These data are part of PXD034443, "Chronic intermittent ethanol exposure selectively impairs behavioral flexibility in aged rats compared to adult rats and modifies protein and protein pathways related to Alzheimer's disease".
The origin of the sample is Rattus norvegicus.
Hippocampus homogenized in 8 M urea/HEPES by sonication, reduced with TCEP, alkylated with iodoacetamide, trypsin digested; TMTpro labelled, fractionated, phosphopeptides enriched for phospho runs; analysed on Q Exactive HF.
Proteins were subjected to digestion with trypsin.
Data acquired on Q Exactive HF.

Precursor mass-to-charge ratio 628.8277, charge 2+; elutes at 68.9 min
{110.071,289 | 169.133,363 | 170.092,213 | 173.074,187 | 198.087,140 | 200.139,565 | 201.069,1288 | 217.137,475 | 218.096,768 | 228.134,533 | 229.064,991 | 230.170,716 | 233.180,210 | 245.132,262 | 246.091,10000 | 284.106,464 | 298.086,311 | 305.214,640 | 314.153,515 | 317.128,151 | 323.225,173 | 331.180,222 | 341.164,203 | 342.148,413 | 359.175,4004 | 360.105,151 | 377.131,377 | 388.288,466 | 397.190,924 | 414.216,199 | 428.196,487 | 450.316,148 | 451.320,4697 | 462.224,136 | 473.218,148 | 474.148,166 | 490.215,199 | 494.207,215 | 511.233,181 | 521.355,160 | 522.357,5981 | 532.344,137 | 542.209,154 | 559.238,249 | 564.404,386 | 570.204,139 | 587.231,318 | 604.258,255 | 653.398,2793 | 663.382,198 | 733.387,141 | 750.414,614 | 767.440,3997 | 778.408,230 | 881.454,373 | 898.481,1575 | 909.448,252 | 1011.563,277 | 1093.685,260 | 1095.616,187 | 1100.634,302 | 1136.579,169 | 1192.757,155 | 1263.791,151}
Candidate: MNLMNMAK[TMTpro] - 99%
Formula: C46[13C]7H94N12[15N]2O14S3
Calculated mass: 1255.6412 Da
Error: -0.2 ppm
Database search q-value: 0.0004
Protein: Protein RUFY3 (Rufy3, Q5FVJ0)
Position in protein: 70-77
Taxon: Rattus norvegicus
Observed mass: 1255.641 Da
Order not shown by the fragments: M1-N2
Fragment assignments: 451.320 is y1 +K[TMTpro]; 522.357 is y2 +A; 653.398 is y3 +M; 767.440 is y4 +N; 898.481 is y5 +M; 1011.563 is y6 +L; 246.091 is b2 +MN; 359.175 is b3 +L; 490.215 is b4 +M; 604.258 is b5 +N; 750.414 is y4-NH3; 881.454 is y5-NH3; 229.064 is b2-NH3; 341.164 is b3-H2O; 342.148 is b3-NH3; 587.231 is b5-NH3; 218.096 is a2; 331.180 is a3; 200.139 is internal-NL-CO; 217.137 is internal-LM-CO; 228.134 is internal-NL; 245.132 is internal-LM; 317.128 is internal-NMA; 377.131 is internal-MNM; 473.218 is internal-NLMN; 305.214 is tag ion